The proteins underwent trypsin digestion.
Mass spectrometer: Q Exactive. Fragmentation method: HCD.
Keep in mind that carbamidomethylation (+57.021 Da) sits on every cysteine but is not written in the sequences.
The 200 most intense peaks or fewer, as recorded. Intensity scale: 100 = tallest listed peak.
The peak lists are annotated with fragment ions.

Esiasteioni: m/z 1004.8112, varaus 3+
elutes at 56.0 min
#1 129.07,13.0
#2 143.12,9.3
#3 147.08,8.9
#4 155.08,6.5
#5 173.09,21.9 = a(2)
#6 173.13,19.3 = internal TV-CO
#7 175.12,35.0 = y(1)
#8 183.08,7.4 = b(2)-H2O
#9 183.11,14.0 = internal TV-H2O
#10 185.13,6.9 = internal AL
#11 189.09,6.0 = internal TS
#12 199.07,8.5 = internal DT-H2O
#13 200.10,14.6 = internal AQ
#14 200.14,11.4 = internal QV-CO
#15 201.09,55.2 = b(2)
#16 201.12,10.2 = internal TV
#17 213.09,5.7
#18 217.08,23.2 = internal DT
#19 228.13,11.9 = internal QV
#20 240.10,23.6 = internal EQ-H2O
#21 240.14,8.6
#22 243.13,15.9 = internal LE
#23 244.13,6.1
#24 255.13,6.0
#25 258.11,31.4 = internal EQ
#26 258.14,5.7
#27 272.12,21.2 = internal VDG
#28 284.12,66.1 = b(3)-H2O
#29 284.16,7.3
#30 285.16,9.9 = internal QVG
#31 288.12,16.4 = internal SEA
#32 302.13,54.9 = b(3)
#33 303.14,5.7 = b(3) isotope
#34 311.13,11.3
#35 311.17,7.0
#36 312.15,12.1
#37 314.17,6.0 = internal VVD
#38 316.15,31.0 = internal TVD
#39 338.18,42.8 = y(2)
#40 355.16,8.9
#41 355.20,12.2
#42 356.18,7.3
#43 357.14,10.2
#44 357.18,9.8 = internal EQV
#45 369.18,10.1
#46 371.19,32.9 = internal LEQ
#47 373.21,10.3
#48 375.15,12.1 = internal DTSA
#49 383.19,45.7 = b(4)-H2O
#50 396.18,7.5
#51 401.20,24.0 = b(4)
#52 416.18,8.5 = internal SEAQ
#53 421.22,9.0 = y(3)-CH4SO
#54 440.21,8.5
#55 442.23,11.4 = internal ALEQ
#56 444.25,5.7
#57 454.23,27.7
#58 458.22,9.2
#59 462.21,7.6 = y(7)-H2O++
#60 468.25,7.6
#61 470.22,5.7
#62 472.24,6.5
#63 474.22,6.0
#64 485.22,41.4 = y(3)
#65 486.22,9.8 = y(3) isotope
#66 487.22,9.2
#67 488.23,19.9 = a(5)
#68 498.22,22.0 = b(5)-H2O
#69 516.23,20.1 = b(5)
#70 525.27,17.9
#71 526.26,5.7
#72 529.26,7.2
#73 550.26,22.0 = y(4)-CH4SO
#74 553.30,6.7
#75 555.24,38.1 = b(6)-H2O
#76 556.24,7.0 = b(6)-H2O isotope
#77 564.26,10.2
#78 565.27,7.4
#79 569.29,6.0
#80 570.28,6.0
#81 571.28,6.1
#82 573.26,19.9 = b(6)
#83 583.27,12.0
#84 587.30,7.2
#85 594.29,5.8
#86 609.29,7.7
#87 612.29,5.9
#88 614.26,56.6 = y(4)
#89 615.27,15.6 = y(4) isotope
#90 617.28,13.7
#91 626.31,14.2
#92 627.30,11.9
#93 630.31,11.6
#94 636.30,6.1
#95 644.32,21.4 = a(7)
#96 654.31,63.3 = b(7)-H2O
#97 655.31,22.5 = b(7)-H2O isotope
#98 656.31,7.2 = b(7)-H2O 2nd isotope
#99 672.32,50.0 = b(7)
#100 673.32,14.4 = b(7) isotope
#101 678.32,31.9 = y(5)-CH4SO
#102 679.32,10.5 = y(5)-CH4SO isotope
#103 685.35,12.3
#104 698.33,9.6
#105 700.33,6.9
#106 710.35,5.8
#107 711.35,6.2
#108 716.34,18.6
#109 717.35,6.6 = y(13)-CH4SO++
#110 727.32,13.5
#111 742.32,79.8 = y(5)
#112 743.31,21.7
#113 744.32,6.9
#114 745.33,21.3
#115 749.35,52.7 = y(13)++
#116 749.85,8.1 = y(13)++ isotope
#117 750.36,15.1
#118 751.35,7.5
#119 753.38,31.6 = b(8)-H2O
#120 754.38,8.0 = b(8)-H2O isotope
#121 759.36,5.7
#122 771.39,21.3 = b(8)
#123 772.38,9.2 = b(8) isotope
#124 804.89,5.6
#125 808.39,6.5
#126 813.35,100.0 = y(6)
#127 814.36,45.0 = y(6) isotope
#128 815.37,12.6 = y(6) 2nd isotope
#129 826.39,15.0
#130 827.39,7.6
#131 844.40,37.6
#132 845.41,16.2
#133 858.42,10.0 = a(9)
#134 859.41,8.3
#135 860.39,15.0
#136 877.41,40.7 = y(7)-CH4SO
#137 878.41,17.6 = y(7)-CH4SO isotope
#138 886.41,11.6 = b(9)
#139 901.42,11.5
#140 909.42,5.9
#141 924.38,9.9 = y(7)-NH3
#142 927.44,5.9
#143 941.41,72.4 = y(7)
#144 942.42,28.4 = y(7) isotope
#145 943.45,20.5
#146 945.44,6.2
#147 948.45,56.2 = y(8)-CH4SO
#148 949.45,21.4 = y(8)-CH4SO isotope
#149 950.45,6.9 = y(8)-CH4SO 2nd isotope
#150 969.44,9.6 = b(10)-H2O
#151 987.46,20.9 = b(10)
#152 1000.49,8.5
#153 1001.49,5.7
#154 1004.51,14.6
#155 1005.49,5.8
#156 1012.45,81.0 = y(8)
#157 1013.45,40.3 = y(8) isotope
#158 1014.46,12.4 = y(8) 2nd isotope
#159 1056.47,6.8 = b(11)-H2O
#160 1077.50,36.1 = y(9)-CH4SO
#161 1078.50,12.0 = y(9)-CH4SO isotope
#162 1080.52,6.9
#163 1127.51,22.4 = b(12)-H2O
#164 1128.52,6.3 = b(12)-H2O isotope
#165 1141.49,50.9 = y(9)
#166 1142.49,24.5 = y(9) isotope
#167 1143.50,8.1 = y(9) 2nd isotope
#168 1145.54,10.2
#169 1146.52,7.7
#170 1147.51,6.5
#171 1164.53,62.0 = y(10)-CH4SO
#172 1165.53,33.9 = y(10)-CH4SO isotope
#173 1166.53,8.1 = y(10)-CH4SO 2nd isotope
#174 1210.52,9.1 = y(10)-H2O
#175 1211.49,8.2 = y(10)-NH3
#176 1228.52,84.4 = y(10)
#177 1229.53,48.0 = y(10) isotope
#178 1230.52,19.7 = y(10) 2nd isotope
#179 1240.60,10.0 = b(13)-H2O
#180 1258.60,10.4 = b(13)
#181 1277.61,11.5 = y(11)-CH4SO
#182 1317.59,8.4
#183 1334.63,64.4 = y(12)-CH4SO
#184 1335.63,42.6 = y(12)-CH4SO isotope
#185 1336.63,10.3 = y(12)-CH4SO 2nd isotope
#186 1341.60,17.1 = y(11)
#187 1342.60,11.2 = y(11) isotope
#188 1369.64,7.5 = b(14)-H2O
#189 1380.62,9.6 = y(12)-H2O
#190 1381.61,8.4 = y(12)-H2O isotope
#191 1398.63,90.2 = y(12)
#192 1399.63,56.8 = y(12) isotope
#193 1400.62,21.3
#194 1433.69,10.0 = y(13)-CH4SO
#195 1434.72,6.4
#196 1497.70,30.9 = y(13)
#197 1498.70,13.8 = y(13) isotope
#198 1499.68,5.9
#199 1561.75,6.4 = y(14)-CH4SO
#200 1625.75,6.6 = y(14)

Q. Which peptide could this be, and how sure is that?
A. AETVDGVVDTSALEQVGLSEAQAQEM(ox)YR
Estimated probability: 99%
Competing matches: -

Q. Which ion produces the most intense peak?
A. m/z 813.35 corresponds to y(6), i.e. the last 6 residues (AQEMYR), charge 1+.

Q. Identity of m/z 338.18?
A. The peak at m/z 338.18 is y(2): the last 2 residues (YR), charge 1+.